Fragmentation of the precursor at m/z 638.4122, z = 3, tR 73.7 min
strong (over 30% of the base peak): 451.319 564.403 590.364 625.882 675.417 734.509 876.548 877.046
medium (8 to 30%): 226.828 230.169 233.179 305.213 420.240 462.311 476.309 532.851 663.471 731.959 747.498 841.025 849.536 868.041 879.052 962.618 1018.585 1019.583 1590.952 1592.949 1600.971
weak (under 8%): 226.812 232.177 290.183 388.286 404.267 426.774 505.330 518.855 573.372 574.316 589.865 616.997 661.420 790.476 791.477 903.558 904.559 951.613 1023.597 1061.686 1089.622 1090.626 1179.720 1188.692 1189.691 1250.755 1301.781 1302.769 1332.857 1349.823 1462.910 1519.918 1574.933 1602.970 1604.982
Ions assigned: intact tag at 305.21, b1 at 420.24, b2²⁺ at 426.77, y1 at 451.32, b3²⁺ at 476.31, b4²⁺ at 532.85, y2 at 564.40, b5²⁺ at 590.36, b6²⁺ at 625.88, y3 at 663.47, b7²⁺ at 675.42, b8²⁺ at 731.96, y4 at 734.51, y8²⁺ at 747.50, y5 at 849.54, b3 at 951.61, y6 at 962.62, y7 at 1061.69, b5 at 1179.72, b6 at 1250.76, b7 at 1349.82, b8 at 1462.91
Leading candidate: [+304.2071]-DK[+304.2071]VLDAVLK[+304.2071]
Reliability: 0.99
Mods: a TMTpro tag on the N-terminus, a TMTpro tag on K2 and a TMTpro tag on K9
Formula: C69[13C]21H156N14[15N]6O23
Error: -1.6 ppm
Matched intensity: 44%

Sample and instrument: Proteolytic enzyme: trypsin. The instrument was Orbitrap Fusion Lumos.